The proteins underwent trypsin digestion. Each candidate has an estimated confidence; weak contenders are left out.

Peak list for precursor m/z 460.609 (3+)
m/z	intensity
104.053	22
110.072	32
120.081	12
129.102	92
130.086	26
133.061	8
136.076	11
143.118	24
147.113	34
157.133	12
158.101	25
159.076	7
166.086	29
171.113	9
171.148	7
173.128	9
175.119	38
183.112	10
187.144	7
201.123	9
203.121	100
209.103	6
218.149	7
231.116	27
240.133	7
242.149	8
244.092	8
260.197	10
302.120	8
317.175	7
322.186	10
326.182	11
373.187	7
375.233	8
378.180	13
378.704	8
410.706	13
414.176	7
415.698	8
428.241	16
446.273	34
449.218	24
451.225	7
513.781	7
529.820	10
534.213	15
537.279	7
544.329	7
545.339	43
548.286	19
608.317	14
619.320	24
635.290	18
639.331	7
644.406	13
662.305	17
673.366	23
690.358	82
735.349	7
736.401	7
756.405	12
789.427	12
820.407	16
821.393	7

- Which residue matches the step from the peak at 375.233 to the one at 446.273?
  The residue matching the gap of 71.040 is alanine (A), residue mass 71.037.

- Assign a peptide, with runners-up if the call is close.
  ALHASGAKVVAVTR [almost certain]

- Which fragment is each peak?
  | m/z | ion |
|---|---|
| 110.07 | immonium H |
| 157.13 | a2 |
| 175.12 | y1 |
| 322.19 | b3 |
| 375.23 | y3 |
| 446.27 | y4 |
| 529.82 | y11^2+ |
| 537.28 | b6 |
| 545.34 | y5 |
| 608.32 | b7 |
| 644.41 | y6 |
| 736.40 | b8 |

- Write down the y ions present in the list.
  y1, y3, y4, y5, y6 and y11.